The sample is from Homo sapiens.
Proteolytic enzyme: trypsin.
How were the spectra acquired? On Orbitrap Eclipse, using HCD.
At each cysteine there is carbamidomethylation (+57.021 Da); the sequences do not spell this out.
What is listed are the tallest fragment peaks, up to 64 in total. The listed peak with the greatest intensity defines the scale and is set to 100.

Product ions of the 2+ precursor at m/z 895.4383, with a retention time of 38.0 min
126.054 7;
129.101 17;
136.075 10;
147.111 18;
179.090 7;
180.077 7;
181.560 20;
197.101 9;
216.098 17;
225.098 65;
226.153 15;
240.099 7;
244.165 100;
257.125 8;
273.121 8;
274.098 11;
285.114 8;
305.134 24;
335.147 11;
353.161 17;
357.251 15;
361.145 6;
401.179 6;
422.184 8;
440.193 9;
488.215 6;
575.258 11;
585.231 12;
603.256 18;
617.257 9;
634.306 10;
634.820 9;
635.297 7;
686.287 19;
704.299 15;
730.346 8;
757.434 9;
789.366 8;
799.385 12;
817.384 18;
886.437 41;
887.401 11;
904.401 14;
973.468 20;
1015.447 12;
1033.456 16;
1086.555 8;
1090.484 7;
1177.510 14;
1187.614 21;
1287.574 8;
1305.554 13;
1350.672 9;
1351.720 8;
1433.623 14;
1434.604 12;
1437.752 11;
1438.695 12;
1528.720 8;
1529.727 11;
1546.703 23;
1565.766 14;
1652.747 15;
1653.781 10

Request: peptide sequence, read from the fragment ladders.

The neutral mass of the precursor (m/z 895.4383, 2+) is 1788.862 Da.

y ladder as read from the C-terminus, with water plus a proton (19.018) as the base:
y1 147.111: +128.093 = K
y2 244.165: +97.054 = P
y3 357.251: +113.086 = L/I
y 757.434: +400.183 = a gap of unknown composition
From the last y ion to the intact peptide (MH+): 1032.44 = a gap of unknown composition

b-ion ladder, read starting at the N-terminus, from a single proton (1.007):
b2 225.098: +224.091 = maybe H + S; order not shown
b3 353.161: +128.063 = Q
b4 440.193: +87.032 = S
b5 603.256: +163.063 = Y
b6 704.299: +101.043 = T
b7 817.384: +113.085 = L/I
b8 904.401: +87.017 = S
b9 1033.456: +129.055 = E
b10 1090.484: +57.028 = G
b11 1177.510: +87.026 = S
b12 1305.554: +128.044 = Q
b13 1433.623: +128.069 = Q
b14 1546.703: +113.080 = L/I
From the end of the b ladder to the whole peptide (MH+, less water): 225.16 = maybe K + P; order not shown

That gives [gap 224.091]QSYTLSEGSQQLPK; these steps do not settle the rest. Each L may be isoleucine.

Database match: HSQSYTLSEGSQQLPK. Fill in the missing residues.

HS accounts for the 224.091 gap (calc. 224.091).
Its calculated mass is 1788.864 Da, and the precursor gives 1788.862.

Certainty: confident
Labelled peaks: y1-H2O at 129.101 | immonium Y at 136.075 | y1 at 147.111 | a2 at 197.101 | internal-SQ at 216.098 | b2 at 225.098 | y2-H2O at 226.153 | y2 at 244.165 | internal-QQ at 257.125 | internal-GSQ at 273.121 | b3-H2O at 335.147 | b3 at 353.161 | y3 at 357.251 | internal-GSQQ at 401.179 | b4-H2O at 422.184 | b4 at 440.193 | a5 at 575.258 | b5-H2O at 585.231 | b5 at 603.256 | b6-H2O at 686.287 | b6 at 704.299 | y7 at 757.434 | b7-H2O at 799.385 | b7 at 817.384 | precursor-H2O++ at 886.437 | b8-NH3 at 887.401 | b8 at 904.401 | b9-H2O at 1015.447 | b9 at 1033.456 | b10 at 1090.484 | b11 at 1177.510 | y11 at 1187.614 | b12-H2O at 1287.574 | b12 at 1305.554 | y12 at 1350.672 | b13 at 1433.623 | b14-H2O at 1528.720 | b14-H2O isotope at 1529.727 | b14 at 1546.703 | y14 at 1565.766